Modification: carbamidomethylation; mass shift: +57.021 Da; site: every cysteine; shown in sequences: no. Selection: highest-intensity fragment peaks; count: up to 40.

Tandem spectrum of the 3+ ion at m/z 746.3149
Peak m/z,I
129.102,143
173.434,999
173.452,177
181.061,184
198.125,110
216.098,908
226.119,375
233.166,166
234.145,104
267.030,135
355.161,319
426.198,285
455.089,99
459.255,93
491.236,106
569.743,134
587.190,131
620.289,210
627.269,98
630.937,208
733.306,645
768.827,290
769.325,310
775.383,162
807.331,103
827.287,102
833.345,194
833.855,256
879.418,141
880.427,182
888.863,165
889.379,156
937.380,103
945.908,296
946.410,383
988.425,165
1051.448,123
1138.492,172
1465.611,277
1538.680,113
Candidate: SQMPQEAPDDSGDMKEAMNR, 99%
Modifications: none
Monoisotopic mass: 2235.9195 Da
Precursor error: +1.5 ppm
Bond coverage: 11 of 19
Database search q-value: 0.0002
Protein match: Ankycorbin (Rai14, Q9EP71)
Species: Mus musculus
Observed mass: 2235.923 Da
Marked peaks: b2+ at 216.098, y13++ at 733.306, y17++ M+1 at 946.410, internal-PQ at 226.119, internal-PQE at 355.161, y14++ M+1 at 769.325, y17++ at 945.908, y14++ at 768.827, internal-PQEA at 426.198, y13+ at 1465.611, y5+ at 620.289, y17+++ at 630.937, y15++ at 833.345, y10+ at 1138.492, y16-NH3++ at 888.863, y7+ at 879.418, y10++ at 569.743, internal-PDDSGD at 587.190, y9+ at 1051.448, internal-PQ-CO at 198.125, y4+ at 491.236, y17-NH3++ at 937.380, y11++ at 627.269

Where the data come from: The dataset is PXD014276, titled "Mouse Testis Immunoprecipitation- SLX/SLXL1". The sample was prepared from Mus musculus. Proteolytic enzyme: trypsin. Fragmentation type: HCD.